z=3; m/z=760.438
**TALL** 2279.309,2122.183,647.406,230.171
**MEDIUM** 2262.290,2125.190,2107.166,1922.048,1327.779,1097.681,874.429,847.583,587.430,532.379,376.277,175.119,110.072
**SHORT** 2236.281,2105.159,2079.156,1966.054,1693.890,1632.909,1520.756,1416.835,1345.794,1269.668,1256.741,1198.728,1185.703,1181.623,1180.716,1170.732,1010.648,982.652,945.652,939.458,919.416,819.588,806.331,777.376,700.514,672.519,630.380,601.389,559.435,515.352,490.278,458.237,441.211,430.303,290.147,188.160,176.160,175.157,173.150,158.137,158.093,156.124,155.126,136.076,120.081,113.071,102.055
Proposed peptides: {"[TMT6plex]-K[TMT6plex]LFYSTFATDDRK[TMT6plex]": "very strong"}
Mods: a TMT 6/10/11-plex tag on the N-terminus, a TMT 6/10/11-plex tag on K1 and a TMT 6/10/11-plex tag on K13; Elemental formula: C97[13C]12H170N21[15N]3O28; Backbone bonds with an ion: 11 of 12; Residues whose order the peaks leave open: T9-D10
Fragment assignments: 120.08: imm. F; 136.08: imm. Y; 230.17: whole tag; 376.28: y1; 515.35: y2-NH3; 532.38: y2; 559.44: a1; 587.43: b1; 630.38: y3-NH3; 647.41: y3; 672.52: a2; 700.51: b2; 819.59: a3; 847.58: b3; 982.65: a4; 1010.65: b4; 1097.68: b5; 1170.73: a6; 1180.72: b6-H2O; 1198.73: b6; 1269.67: y9; 1327.78: b7-H2O; 1345.79: b7; 1416.84: b8; 1632.91: b10; 2279.31: parent

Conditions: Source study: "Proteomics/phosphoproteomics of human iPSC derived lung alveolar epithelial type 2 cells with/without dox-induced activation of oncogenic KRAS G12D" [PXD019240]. The specimen is from Homo sapiens. Experimental condition: strain: iPSC line with NKX2-1 GFP and SFTPC tdTomato reporters; material: iPSC-derived alveolar epithelial type 2 cells; genotype: doxycycline-inducible KRAS G12D in AAVS1; extract: whole proteome; tmt mix: doxycycline vs vehicle. Proteolysis was carried out with trypsin. Which instrument? Q Exactive HF-X. Fragments with a clear isotope pattern were recalculated as singly charged ions.